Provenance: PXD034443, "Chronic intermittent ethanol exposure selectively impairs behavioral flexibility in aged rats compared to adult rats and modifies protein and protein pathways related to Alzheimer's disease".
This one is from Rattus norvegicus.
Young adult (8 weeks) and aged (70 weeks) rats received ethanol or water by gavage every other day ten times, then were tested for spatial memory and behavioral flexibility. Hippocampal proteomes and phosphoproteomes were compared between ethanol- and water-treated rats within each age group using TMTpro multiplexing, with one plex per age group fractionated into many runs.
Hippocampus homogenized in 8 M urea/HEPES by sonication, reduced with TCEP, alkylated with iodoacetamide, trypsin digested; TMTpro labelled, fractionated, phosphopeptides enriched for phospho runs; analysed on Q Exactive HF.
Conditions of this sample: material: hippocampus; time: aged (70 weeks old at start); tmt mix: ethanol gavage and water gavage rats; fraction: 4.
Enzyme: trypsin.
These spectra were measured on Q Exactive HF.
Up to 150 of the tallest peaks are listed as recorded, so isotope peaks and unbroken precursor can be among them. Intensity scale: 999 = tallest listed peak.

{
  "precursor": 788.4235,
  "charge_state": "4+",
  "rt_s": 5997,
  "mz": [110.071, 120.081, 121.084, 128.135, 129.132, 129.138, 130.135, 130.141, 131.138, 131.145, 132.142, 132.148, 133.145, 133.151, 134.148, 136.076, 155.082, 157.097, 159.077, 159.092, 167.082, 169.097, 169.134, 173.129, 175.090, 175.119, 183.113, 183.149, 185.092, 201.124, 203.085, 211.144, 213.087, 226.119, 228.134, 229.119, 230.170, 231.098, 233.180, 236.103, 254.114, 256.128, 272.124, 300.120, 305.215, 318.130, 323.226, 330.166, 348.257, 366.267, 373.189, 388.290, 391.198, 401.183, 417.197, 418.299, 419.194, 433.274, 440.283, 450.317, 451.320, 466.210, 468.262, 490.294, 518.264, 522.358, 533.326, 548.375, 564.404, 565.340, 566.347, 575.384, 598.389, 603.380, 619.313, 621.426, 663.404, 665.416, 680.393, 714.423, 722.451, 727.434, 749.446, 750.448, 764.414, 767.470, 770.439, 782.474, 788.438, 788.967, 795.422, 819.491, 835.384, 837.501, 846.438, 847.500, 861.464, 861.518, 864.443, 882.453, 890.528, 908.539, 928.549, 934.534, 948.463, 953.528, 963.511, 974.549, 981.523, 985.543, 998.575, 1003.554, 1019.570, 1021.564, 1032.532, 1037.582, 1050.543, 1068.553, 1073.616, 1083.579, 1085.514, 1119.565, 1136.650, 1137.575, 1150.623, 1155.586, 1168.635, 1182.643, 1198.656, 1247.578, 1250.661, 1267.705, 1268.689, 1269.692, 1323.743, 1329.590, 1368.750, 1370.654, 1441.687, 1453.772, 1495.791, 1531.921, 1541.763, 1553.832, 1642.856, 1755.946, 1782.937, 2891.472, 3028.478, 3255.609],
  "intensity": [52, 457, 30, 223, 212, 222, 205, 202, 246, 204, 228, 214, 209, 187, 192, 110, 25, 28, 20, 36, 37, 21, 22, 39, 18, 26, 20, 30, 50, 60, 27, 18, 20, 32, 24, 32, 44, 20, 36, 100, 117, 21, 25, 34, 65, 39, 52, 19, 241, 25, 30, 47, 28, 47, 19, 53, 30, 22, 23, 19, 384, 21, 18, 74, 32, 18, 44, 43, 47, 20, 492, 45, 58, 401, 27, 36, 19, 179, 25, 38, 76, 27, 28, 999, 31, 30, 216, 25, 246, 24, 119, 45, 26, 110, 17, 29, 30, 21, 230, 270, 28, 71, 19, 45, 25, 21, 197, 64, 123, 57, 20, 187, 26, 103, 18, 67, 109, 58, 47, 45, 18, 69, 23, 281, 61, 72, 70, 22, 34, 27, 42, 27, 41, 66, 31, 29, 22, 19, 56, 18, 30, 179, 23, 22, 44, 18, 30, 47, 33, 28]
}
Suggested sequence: [TMTpro]-GAGLFPSSFVTTDLSTEVEAATVDK[TMTpro] 99%
Modified residues: a TMTpro tag on the N-terminus and a TMTpro tag on K25 | Calculated mass: 3149.6629 Da | Intensity explained: 60% | Source protein: Signal transducing adapter molecule 2 (Stam2, Q5XHY7) | Protein positions: 247-271 | Residues the ladder does not order: G1-A2, T12-L14, S15-E17, A21-T22
Fragment matches: imm(F) = 120.08, imm(F) M+1 = 121.08, reporter = 128.14, reporter = 129.13, reporter = 129.14, reporter = 130.14, reporter = 130.14, reporter = 131.14, reporter = 131.15, reporter = 132.14, reporter = 132.15, reporter = 133.15, reporter = 133.15, reporter = 134.15, internal-PS-CO = 157.10, internal-PS-H2O = 167.08, internal-VT-CO = 173.13, internal-VT-H2O = 183.11, internal-PS = 185.09, internal-VT = 201.12, internal-TE-H2O = 213.09, internal-DL = 229.12, internal-TE = 231.10, internal-PSS-H2O = 254.11, internal-PSS = 272.12, internal-TTD-H2O = 300.12, cleaved tag = 305.22, internal-TTD = 318.13, internal-TDL = 330.17, internal-VTTD = 417.20, internal-FPSS = 419.19, b2 = 433.27, y1 = 451.32, b3 = 490.29, internal-PSSFV = 518.26, y2 = 566.35, a4 = 575.38, b4 = 603.38, internal-PSSFVT = 619.31, y3 = 665.42, a5 = 722.45, b5 = 750.45, y5-H2O = 819.49, y5 = 837.50, b6 = 847.50, y6-H2O = 890.53, y6 = 908.54, b7 = 934.53, b8-H2O = 1003.55, y7-H2O = 1019.57, b8 = 1021.56, y7 = 1037.58, y8 = 1136.65, b9-H2O = 1150.62, b9 = 1168.64, b10 = 1267.71, b11 = 1368.75, y11 = 1453.77, y14 = 1782.94